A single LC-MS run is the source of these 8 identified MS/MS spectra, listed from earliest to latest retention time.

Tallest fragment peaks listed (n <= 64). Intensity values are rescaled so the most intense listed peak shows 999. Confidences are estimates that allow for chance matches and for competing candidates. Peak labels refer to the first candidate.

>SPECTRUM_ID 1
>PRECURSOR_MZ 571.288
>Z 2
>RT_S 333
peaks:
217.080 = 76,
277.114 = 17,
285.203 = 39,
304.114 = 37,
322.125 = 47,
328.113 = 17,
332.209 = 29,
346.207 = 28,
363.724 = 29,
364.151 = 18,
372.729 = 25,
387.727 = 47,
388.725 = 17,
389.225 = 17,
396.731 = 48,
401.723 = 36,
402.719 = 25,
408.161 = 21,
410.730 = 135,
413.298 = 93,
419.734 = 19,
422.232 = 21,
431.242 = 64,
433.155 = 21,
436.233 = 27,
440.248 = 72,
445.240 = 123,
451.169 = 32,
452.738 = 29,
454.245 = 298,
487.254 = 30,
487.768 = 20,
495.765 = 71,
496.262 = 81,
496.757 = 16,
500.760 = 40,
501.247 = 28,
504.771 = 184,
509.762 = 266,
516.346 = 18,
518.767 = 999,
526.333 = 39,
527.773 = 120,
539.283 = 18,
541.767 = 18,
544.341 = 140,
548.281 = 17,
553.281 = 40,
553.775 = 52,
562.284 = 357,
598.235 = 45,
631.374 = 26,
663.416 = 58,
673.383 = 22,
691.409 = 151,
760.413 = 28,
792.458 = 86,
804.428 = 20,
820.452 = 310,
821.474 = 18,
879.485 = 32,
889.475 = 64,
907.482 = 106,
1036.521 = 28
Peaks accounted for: y3 +SES at 322.125, y4 +E at 451.169, y5 +F at 598.235, b2 +RK at 285.203, b3 +K at 413.298, b4 +M at 544.341, b5 +F at 691.409, b5++ at 346.207, b6 +E at 820.452, b6++ at 410.730, b7 +S at 907.482, b7++ at 454.245, b8 +E at 1036.521, b8++ at 518.767, y2-H2O at 217.080, y3-H2O at 304.114, y4-H2O at 433.155, b4-H2O at 526.333, b6-H2O++ at 401.723, b7-H2O at 889.475, b7-H2O++ at 445.240, b8-H2O++ at 509.762, a4 at 516.346, a5 at 663.416, a6 at 792.458, a7 at 879.485, p-H2O++ at 562.284, internal-FES at 364.151, internal-MFE at 408.161
Candidate sequences:
1. RKKMFESES [99%]
Modifications: none; Taxon: Mus musculus

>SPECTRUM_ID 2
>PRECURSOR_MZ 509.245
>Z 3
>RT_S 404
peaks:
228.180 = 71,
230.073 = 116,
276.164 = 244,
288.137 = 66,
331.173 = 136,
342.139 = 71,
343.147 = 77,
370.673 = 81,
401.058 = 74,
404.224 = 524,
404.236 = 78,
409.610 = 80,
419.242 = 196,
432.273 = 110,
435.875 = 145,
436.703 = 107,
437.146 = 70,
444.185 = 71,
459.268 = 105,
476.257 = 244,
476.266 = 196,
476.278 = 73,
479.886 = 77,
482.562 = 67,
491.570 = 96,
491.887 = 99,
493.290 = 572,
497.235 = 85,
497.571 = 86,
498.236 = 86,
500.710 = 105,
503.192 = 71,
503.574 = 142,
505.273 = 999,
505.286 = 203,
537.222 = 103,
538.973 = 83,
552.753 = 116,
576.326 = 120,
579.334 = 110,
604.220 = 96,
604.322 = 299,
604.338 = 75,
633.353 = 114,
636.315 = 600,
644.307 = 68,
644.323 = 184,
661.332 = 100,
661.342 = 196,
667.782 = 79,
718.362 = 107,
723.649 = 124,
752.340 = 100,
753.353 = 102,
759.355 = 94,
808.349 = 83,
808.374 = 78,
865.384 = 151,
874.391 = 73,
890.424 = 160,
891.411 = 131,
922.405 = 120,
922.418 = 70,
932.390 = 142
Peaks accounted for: y2 +TR at 276.164, y3 +Q at 404.224, y4 +T at 505.273, y5 +M at 636.315, y7 +GD at 808.374, y8 +G at 865.384, y9 +G at 922.405, b3 +RVY at 419.242, b4 +G at 476.257, b5 +Q at 604.322, b6 +G at 661.342, b6++ at 331.173, b7 +G at 718.362, b9 +GD at 890.424, b6-NH3 at 644.323, b9-H2O++ at 436.703, b11-H2O++ at 552.753, b13-NH3++ at 667.782, a2 at 228.180, a5 at 576.326, p-NH3+++ at 503.574
Candidate sequences:
1. RVYGQGGGDMTQTR [99%]
Modifications: none

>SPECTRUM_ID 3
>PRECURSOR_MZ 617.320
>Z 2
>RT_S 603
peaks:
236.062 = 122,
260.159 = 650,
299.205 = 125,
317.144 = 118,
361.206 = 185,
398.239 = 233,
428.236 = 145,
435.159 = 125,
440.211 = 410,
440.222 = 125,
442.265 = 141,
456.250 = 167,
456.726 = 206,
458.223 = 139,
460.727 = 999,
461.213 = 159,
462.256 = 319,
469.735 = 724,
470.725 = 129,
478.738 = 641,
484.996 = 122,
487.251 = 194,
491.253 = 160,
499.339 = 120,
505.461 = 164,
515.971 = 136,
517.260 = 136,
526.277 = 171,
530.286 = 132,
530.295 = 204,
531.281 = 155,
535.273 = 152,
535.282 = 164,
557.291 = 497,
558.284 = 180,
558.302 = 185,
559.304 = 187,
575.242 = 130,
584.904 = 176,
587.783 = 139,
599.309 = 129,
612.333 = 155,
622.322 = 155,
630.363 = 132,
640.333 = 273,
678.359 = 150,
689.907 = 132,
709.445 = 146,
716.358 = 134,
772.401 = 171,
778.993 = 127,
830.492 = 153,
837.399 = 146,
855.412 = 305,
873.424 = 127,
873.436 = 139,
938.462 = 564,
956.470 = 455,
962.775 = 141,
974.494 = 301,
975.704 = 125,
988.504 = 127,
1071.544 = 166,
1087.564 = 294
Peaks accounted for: y2 +LQ at 260.159, y3 +T at 361.206, y4 +T at 462.256, b4 at 458.223, b5 +V at 557.291, b8 +TNT at 873.436, b9 +T at 974.494, b10 +L at 1087.564, y5-H2O at 558.284, b4-H2O at 440.211, b6-H2O at 640.333, b8-H2O at 855.412, b9-H2O at 956.470, b9-H2O++ at 478.738, b10-H2O++ at 535.282, internal-KAV at 299.205, internal-TNT at 317.144
Candidate sequences:
1. EEKAVTNTTLQ [99%]
Modifications: none; Taxon: Mus musculus

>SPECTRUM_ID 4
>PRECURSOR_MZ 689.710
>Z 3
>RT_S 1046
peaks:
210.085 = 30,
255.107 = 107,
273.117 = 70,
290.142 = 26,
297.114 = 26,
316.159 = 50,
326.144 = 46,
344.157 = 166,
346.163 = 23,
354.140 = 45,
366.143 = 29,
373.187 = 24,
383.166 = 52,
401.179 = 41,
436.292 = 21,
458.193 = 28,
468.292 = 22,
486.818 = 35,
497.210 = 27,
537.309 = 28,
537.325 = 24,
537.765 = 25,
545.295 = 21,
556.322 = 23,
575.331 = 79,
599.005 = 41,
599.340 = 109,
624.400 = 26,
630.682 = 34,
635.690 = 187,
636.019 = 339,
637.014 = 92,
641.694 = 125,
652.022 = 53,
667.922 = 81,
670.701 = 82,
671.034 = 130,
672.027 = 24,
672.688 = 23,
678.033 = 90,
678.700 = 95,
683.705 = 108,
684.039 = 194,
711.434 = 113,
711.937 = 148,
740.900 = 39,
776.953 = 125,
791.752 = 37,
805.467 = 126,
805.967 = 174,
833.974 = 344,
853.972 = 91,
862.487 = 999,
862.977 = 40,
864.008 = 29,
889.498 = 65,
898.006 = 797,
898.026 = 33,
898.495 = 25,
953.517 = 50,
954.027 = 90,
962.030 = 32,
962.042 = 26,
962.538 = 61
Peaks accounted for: y7++ at 436.292, y8++ +T at 486.818, y10++ +FK at 624.400, y11++ +S at 667.922, y12++ +S at 711.434, y13++ +M at 776.953, y14++ +G at 805.467, y15++ +G at 833.974, y16++ +G at 862.487, y17++ +A at 898.006, y17+++ at 599.005, y18++ +Q at 962.030, y18+++ at 641.694, y19+++ +S at 670.701, b3 +GSQ at 273.117, b4 +A at 344.157, b5 +G at 401.179, b6 +G at 458.193, y16-NH3++ at 853.972, y17-NH3++ at 889.498, y18-NH3++ at 953.517, b3-H2O at 255.107, b4-H2O at 326.144, b5-H2O at 383.166, b7-H2O at 497.210, a4 at 316.159, p-H2O+++ at 683.705, p-NH3+++ at 684.039, y19+++ isotope at 671.034, y12++ isotope at 711.937, y14++ isotope at 805.967, y18-NH3++ isotope at 954.027, y18++ isotope at 962.538
Candidate sequences:
1. GSQAGGGMSSFKTRVKSRIL [99%]
Modifications: none; Taxon: Mus musculus

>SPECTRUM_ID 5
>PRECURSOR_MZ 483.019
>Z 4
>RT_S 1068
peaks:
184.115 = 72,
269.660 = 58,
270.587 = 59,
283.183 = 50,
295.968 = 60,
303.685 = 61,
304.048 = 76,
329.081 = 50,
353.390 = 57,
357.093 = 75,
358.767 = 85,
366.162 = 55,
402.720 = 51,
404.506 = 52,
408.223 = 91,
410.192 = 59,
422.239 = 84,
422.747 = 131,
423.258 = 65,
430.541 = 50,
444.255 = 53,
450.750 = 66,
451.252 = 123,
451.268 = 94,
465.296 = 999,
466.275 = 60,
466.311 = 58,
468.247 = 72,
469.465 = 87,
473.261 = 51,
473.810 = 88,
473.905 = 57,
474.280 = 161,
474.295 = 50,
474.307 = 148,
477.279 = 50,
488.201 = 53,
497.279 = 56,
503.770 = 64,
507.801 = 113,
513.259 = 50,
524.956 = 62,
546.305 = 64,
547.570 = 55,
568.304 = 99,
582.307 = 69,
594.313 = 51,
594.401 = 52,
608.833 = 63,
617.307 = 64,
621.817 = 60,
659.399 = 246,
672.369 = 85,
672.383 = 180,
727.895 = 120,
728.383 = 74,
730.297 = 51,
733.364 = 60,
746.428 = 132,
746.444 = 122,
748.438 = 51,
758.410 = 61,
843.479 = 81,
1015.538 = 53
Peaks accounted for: y3 +LWR at 474.280, y5 +GK at 659.399, y6 +S at 746.428, y7 +P at 843.479, y7++ at 422.239, y8++ +G at 450.750, y9 +D at 1015.538, y12++ +KTV at 672.369, y14+++ +TQ at 524.956, y16+++ +TA at 582.307, b15++ at 728.383, y13-NH3++ at 727.895, b6-H2O at 568.304
Candidate sequences:
1. AITATQKTVDGPSGKLWR [99%]
Modifications: none

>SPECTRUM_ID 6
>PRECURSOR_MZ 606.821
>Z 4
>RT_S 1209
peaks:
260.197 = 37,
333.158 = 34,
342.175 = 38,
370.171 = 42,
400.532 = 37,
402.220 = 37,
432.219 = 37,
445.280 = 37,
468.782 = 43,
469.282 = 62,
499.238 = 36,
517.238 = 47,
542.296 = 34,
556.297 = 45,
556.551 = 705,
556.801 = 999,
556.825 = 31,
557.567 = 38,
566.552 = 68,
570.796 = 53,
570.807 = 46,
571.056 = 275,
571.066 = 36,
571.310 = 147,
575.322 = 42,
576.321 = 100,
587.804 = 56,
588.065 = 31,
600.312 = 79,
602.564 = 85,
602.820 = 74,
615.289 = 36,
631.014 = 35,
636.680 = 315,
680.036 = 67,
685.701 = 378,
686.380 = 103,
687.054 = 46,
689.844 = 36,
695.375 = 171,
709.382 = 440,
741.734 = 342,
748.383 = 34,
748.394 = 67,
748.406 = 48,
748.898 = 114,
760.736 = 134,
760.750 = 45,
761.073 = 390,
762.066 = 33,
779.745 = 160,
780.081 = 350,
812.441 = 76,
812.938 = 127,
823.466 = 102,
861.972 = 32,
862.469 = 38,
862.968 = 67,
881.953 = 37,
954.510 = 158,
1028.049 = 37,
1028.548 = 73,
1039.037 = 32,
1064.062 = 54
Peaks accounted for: y2 +LK at 260.197, y4 +GQ at 445.280, y6 +SY at 695.375, y7 +K at 823.466, y8++ +I at 468.782, y10++ +SQ at 576.321, y13++ +SQE at 748.394, y14++ +K at 812.441, y15++ +V at 861.972, y17++ +GQ at 954.510, y17+++ at 636.680, y18++ +F at 1028.049, y18+++ at 685.701, y19+++ +A at 709.382, y20+++ +P at 741.734, y20++++ at 556.551, y21+++ +G at 760.736, y21++++ at 570.807, y22+++ +G at 779.745, b5 at 370.171, b6 +F at 517.238, b6-H2O at 499.238, a5 at 342.175, p-NH3++++ at 602.564, internal-FGQ at 333.158, internal-PAFGQV at 600.312, y20++++ isotope at 556.801, p-NH3++++ isotope at 602.820, y13++ isotope at 748.898, y22+++ isotope at 780.081, y14++ isotope at 812.938, y15++ isotope at 862.469, y15++ 2nd isotope at 862.968, y18++ isotope at 1028.548
Candidate sequences:
1. SGGPAFGQVKSQESQIKSYGQLK [99%]
Modifications: none

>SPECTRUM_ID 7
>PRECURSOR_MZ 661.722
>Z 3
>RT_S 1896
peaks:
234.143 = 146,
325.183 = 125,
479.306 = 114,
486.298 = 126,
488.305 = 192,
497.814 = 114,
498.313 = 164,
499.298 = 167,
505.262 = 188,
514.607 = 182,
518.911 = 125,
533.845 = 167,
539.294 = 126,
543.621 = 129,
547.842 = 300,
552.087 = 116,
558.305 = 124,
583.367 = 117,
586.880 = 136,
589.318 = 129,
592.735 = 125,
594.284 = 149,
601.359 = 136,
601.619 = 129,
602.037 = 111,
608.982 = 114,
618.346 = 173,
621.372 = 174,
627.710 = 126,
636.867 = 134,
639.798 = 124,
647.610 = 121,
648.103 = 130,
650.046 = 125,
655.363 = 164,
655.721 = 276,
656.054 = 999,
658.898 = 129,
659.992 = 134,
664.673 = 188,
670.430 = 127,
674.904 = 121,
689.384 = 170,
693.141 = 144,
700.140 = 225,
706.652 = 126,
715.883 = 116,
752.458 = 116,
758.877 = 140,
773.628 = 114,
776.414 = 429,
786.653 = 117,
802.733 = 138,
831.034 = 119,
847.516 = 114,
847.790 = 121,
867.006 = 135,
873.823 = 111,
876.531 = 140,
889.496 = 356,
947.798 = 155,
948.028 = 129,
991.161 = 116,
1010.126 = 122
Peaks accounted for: y2 +KS at 234.143, y5 +VDG at 505.262, y6 +L at 618.346, y7 +A at 689.384, y8 +S at 776.414, y9 +L at 889.496, b4 at 499.298, b10++ at 547.842, b3-H2O at 325.183, b9-H2O++ at 488.305, b13-NH3++ at 674.904, b17-NH3++ at 867.006, p-H2O+++ at 655.721, p-NH3+++ at 656.054
Candidate sequences:
1. QTLRPGVKLTLSALVDGKS [90%]
Modifications: none; Taxon: Mus musculus

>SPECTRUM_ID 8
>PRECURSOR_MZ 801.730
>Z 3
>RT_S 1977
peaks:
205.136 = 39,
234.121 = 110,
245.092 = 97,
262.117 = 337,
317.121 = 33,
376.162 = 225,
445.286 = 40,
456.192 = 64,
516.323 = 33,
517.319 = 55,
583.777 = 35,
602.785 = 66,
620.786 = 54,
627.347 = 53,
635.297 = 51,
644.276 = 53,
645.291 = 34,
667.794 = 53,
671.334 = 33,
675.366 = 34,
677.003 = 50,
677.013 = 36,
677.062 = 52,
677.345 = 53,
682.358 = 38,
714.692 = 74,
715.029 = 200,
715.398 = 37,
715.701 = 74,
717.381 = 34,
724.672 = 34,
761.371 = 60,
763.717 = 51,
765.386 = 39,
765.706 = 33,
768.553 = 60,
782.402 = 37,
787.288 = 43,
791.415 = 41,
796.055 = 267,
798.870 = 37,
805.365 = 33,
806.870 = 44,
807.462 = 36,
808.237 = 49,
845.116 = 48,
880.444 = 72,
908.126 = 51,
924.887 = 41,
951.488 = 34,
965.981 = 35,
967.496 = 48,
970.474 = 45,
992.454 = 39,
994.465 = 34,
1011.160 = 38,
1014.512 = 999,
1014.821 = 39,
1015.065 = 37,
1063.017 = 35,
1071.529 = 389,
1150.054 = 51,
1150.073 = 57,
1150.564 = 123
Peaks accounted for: y16++ at 880.444, y18++ +GN at 965.981, y19++ +P at 1014.512, y20++ +N at 1071.529, y20+++ at 714.692, b2 +NF at 262.117, b3 +N at 376.162, b6 +PGN at 644.276, b11++ at 620.786, b15++ at 798.870, y6-NH3 at 627.347, y20-NH3++ at 1063.017, b2-NH3 at 245.092, a2 at 234.121, p-NH3+++ at 796.055
Candidate sequences:
1. NFNPGNYFTKGGADLYQAQLKG [90%]
Modifications: none; Taxon: Mus musculus

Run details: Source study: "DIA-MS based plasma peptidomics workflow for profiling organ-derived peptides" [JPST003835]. Organism of origin: Mus musculus. Keep in mind that nobody digested this sample with a protease before measuring it. The experiment used timsTOF HT as its mass spectrometer.